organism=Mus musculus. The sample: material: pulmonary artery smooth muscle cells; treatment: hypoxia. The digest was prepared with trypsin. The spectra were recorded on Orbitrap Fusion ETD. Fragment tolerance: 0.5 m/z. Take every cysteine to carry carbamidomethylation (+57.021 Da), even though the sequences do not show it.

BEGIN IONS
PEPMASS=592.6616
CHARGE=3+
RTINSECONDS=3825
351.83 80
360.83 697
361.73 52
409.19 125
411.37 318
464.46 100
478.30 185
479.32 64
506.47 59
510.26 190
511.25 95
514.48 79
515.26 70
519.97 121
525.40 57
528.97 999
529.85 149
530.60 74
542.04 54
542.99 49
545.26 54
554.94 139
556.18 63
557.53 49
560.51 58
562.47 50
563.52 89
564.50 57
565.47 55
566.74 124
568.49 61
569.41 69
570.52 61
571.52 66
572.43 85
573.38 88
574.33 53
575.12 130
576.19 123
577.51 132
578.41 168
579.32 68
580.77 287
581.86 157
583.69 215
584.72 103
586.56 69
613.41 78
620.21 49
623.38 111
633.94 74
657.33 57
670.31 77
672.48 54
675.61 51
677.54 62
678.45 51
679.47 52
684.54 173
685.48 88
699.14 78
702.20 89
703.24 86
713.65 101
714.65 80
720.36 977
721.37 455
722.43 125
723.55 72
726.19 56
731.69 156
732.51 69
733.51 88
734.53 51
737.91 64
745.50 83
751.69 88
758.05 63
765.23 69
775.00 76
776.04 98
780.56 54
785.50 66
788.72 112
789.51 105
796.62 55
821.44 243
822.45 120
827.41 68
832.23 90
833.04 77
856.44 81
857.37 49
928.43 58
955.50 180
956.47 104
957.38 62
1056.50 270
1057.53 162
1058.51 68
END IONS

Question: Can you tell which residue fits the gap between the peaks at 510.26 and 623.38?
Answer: Peak-to-peak difference 113.12; matches leucine or isoleucine (L/I), residue mass 113.08.

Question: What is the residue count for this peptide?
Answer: 15 residues.

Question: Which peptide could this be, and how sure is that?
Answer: ALKVWEEVTPLTFSR (99%)

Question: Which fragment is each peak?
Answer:
360.83	y6^2+
409.19	y3
411.37	y7^2+
478.30	b8^2+
510.26	y4
528.97	b9^2+
577.51	b10^2+
623.38	y5
684.54	b12^2+
720.36	y6
721.37	y6 isotope
821.44	y7
822.45	y7 isotope
856.44	b7
857.37	b7 isotope
955.50	b8
956.47	b8 isotope
1056.50	b9
1057.53	b9 isotope

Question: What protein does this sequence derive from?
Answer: Stromelysin-1 (Mmp3, P28862), residues 137 to 151; the same sequence is also encoded elsewhere (other genes: 1).